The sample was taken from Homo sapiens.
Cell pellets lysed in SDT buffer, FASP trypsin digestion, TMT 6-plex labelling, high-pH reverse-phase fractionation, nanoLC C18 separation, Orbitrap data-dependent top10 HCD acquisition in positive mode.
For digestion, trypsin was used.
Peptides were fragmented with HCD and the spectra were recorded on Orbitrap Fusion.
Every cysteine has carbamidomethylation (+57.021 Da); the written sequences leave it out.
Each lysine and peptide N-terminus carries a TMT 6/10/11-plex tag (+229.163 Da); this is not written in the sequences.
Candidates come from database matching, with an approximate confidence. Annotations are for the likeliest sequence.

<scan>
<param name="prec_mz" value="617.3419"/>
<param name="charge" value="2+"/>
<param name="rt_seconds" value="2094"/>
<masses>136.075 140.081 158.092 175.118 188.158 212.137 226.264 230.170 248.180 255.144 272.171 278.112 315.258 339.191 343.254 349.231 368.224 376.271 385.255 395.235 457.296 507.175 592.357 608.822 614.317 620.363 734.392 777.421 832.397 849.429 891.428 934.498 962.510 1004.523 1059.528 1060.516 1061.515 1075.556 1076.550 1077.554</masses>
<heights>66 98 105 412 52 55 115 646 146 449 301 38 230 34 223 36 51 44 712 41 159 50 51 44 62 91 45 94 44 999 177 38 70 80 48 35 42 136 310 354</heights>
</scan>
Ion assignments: 175.118 is y1, 272.171 is y2, 385.255 is y3, 614.317 is y6, 891.428 is y8, 343.254 is b1, 457.296 is b2, 620.363 is b3, 849.429 is b6, 962.510 is b7, 158.092 is y1-NH3, 255.144 is y2-NH3, 368.224 is y3-NH3, 832.397 is b6-NH3, 315.258 is a1, 592.357 is a3, 608.822 is prec-NH3++, 278.112 is int NY, 136.075 is Imm-Y, 230.170 is whole tag
Best candidate: INYGGDIPR - firm
PTMs: only the fixed ones
Formula: C52[13C]4H89N14[15N]O16
Calculated monoisotopic mass: 1232.6716 Da
Error: -1.9 ppm
Bond coverage: 6 of 8
From protein: SEC14-like protein 2 (SEC14L2, O76054)
Residues: 258-266
Taxon: Homo sapiens
Measured neutral mass: 1232.669 Da
Residues whose order the peaks leave open: G4-D6